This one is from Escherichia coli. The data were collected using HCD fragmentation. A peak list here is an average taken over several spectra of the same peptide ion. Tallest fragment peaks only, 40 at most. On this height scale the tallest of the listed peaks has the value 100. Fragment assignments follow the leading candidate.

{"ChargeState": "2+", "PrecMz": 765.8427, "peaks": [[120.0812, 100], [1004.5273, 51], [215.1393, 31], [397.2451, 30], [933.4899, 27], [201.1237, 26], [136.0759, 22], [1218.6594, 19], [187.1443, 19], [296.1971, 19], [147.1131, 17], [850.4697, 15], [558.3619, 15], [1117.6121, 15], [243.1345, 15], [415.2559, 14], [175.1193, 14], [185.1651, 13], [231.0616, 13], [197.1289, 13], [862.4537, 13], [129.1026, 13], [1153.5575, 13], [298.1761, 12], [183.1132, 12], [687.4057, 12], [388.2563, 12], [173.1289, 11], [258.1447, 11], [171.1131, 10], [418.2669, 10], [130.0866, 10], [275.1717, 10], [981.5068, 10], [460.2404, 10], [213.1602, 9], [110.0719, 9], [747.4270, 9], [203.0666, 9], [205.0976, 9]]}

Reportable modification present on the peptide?
The answer is no.

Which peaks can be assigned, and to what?
imm. F: 120.0812
y1-H2O: 129.1026
y1-NH3: 130.0866
imm. Y: 136.0759
y1: 147.1131
a2: 203.0666
b2: 231.0616
y2-NH3: 258.1447
y2: 275.1717
y3: 388.2563
y5: 558.3619
y6: 687.4057
y7: 850.4697
y8: 981.5068
y10: 1153.5575

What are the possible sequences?
#1 DDFGDMYEGLLQK, 0.99

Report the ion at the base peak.
The m/z 120.0812 peak is imm. F, meaning the immonium ion of phenylalanine.

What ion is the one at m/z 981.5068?
m/z 981.5068 is y8: the last 8 residues (MYEGLLQK), charge 1+.

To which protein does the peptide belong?
Type I restriction enzyme EcoKI methylase subunit (hsdM, P08957), residues 125 to 137.